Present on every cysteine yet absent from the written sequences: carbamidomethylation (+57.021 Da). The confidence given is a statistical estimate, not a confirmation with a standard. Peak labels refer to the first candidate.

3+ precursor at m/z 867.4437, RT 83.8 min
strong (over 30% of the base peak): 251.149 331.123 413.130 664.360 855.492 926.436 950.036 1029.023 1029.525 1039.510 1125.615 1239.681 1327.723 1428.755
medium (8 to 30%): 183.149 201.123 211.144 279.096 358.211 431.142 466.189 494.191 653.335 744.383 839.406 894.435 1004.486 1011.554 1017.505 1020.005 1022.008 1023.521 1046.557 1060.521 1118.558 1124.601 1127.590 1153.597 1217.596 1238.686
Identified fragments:
y9 1004.486
y12 1327.723
y12^2 664.360
y13 1428.755
y17^2 950.036
b4 431.142
b4-H2O 413.130
internal PLF 358.211
Peptide candidates:
  EGEDVGDPLFLTPLIESGKIDEAR | low

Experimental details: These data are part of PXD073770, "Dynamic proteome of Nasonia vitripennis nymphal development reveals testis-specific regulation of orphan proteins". Species sampled: Nasonia vitripennis. Protease: trypsin. The mass spectrometer used for acquisition was Q Exactive HF.